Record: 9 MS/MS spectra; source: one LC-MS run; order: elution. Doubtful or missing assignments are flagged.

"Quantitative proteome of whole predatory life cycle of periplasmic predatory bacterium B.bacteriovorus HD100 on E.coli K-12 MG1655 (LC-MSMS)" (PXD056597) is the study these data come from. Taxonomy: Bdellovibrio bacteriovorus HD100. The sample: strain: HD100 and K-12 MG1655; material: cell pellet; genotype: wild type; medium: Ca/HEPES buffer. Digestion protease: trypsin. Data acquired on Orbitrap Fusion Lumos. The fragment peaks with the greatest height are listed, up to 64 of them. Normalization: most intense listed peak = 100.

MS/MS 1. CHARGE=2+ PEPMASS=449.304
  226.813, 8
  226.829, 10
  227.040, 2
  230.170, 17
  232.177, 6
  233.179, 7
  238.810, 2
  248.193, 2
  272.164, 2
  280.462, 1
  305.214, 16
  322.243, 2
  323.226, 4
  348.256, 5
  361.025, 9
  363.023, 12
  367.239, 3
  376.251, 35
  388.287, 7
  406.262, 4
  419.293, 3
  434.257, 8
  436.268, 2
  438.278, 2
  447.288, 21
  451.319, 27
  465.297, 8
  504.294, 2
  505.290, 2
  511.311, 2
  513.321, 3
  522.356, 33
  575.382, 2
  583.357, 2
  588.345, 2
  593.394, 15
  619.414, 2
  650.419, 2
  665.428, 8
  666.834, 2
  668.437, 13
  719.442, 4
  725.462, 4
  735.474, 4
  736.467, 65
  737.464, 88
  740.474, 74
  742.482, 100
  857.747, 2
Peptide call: not identified

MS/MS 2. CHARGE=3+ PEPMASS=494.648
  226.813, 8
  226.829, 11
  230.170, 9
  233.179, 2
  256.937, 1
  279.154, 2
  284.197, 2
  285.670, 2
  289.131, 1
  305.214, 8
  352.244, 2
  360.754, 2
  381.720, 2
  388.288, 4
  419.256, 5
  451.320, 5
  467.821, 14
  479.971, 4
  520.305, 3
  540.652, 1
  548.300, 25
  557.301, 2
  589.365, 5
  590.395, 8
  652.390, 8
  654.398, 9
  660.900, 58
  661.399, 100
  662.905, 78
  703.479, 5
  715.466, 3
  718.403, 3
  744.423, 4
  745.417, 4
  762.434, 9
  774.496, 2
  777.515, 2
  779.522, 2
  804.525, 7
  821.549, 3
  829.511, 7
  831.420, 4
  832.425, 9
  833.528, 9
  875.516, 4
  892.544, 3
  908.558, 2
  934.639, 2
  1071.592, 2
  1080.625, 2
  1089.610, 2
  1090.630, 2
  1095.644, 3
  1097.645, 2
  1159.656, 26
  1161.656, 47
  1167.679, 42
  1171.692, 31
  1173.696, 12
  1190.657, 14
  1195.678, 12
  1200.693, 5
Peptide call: [TMTpro]-NELTLK[TMTpro]R
Match confidence: fairly confident, 85%
Intensity explained: 15%
Stretches of unproven order: K6-R7
Labelled peaks:
mz,ion
360.754,y3²⁺
821.549,y4
934.639,y5
467.821,y5²⁺
419.256,b1
548.300,b2
762.434,b4
875.516,b5
590.395,y2-NH3
703.479,y3-NH3
352.244,y3-NH3²⁺
804.525,y4-NH3
744.423,b4-H2O
520.305,a2
305.214,tag ion

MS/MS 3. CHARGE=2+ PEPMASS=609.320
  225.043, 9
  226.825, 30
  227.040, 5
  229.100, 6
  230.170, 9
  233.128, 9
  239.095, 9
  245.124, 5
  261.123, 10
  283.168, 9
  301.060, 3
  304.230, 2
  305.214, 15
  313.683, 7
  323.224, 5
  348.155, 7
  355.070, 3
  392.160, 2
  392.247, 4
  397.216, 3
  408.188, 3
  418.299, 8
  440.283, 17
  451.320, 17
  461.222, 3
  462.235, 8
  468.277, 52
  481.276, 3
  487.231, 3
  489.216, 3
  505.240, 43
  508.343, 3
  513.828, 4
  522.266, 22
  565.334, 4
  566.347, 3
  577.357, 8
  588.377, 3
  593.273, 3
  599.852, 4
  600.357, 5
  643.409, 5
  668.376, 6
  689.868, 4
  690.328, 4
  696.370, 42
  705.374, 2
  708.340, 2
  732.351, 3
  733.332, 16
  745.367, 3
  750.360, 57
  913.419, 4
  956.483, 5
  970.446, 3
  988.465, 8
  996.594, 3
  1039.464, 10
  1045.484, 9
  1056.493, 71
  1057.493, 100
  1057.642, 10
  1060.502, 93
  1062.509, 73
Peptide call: [TMTpro]-YPMPYSR
Match confidence: tentative, 45%
Labelled peaks:
mz,ion
522.266,y4
750.360,y6
468.277,b1
565.334,b2
696.370,b3
956.483,b5
245.124,y2-NH3
408.188,y3-NH3
505.240,y4-NH3
732.351,y6-H2O
733.332,y6-NH3
440.283,a1
668.376,a3
348.155,int. PYS
392.160,int. MPY
489.216,int. PMPY
305.214,tag ion

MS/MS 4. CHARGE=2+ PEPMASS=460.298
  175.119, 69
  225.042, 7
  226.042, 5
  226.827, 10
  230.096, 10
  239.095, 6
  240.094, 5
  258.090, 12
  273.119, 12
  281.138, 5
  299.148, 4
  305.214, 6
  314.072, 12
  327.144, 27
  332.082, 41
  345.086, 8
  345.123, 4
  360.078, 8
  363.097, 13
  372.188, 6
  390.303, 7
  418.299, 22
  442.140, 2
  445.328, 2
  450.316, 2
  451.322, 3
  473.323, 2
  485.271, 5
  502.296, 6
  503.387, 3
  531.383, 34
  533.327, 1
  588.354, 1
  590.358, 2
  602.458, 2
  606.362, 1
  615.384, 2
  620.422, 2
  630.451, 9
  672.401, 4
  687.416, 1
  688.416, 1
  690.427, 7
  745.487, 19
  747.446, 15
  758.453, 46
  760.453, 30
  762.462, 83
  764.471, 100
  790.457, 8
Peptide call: no peptide assigned

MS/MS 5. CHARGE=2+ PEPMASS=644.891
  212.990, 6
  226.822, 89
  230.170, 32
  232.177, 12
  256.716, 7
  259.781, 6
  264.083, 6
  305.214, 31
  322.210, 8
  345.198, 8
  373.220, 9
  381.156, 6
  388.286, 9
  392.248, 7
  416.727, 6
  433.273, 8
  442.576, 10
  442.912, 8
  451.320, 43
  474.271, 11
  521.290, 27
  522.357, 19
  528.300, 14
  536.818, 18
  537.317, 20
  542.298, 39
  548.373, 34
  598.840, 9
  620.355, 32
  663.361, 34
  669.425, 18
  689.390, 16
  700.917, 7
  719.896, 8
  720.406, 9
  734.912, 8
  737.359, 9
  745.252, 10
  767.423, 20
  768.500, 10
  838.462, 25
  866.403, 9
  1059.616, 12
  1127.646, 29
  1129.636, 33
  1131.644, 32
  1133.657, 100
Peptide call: unidentified

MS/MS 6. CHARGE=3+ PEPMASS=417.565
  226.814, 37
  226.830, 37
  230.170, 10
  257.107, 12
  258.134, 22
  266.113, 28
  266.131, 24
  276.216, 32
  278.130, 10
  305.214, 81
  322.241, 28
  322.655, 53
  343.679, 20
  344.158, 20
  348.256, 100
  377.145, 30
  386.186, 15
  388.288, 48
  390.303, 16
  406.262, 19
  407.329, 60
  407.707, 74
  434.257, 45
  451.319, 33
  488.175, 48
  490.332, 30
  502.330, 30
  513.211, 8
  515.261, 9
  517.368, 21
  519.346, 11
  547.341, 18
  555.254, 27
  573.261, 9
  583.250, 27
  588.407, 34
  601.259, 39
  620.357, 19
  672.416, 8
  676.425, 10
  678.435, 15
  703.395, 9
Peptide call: no peptide assigned

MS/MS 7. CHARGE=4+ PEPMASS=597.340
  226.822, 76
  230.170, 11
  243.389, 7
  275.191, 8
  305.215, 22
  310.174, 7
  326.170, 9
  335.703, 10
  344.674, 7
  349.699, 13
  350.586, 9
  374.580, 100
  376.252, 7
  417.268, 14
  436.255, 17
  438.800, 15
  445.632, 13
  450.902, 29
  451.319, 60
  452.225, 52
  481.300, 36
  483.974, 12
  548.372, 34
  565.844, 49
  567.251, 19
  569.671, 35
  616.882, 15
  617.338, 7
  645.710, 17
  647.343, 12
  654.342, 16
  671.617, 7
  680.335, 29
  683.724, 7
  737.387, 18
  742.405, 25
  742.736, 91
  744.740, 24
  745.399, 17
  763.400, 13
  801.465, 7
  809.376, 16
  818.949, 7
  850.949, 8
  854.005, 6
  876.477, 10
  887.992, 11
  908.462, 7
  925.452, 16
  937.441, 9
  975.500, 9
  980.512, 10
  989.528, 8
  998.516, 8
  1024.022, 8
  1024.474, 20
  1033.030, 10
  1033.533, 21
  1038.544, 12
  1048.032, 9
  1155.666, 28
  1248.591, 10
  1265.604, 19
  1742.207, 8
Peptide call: [TMTpro]-RK[TMTpro]IDQLSQELDNYR
Match confidence: fairly confident, 90%
Intensity explained: 34%
Stretches of unproven order: R1-D4, Y13-R14
Labelled peaks:
mz,ion
452.225,y3
567.251,y4
680.335,y5
809.376,y6
937.441,y7
1024.474,y8
1265.604,y10
374.580,b4³⁺
417.268,b5³⁺
483.974,b7³⁺
854.005,b9²⁺
569.671,b9³⁺
645.710,b11³⁺
683.724,b12³⁺
1248.591,y10-NH3
438.800,b2-NH3²⁺
616.882,b5-NH3²⁺
305.215,tag ion

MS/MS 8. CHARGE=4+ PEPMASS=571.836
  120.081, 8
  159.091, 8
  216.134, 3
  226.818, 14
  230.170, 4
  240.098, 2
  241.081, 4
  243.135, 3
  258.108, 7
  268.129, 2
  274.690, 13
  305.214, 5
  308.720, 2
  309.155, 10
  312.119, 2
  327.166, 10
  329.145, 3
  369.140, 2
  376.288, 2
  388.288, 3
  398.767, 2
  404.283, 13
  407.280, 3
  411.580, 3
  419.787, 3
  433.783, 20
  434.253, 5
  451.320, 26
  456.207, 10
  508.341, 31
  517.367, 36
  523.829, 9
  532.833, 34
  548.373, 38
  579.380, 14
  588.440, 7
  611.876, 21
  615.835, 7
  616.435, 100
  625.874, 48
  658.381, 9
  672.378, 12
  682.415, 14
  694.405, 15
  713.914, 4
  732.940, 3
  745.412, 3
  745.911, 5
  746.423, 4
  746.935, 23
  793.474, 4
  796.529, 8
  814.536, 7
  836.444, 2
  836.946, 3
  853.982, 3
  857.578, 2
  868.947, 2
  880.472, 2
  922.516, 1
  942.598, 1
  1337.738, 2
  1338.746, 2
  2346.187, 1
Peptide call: none found

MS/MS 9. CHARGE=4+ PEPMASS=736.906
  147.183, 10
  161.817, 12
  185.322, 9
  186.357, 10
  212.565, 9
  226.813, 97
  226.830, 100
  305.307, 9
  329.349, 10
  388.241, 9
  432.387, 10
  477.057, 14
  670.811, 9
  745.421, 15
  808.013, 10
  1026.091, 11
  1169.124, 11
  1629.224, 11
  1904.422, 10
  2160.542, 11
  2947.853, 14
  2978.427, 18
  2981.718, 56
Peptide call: not identified